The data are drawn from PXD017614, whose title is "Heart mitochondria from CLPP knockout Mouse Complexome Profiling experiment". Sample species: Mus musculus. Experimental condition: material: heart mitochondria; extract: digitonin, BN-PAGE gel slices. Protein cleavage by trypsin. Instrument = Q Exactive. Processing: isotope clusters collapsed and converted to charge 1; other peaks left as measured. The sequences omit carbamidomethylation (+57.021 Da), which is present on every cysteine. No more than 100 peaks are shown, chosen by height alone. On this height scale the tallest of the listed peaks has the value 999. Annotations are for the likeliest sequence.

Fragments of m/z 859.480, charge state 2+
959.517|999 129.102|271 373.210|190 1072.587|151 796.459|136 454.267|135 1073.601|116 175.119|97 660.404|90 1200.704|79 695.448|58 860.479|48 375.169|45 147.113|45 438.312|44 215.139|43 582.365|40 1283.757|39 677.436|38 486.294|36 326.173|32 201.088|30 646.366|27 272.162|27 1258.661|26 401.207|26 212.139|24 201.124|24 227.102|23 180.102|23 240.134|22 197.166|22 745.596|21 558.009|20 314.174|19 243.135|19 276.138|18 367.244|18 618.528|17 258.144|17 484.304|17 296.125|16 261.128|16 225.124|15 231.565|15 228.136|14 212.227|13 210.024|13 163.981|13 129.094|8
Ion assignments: y(1) 175.12; y(6) 660.40; y(9) 959.52; y(10) 1072.59; y(11) 1200.70; b(2) 258.14; b(5) 646.37; b(2)-H2O 240.13; b(4)-CH4SO 454.27; b(5)-CH4SO 582.37; b(6)-CH4SO 695.45; VT internal 201.12; EL-CO internal 215.14; EL-H2O internal 225.12; EL internal 243.14; LM(ox) internal 261.13; M(ox)K internal 276.14; DVV internal 314.17
Best hit: KELM(ox)KLPSDVVTSVR
How sure: 90%
Modifications: oxidation on M4; Formula: C74H132N20O24S; Calculated monoisotopic mass: 1716.9444 Da; Explained intensity: 57%; Cleavages seen: 6 of 14; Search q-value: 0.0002; From protein: Ornithine aminotransferase, mitochondrial (Oat, P29758); Species: Mus musculus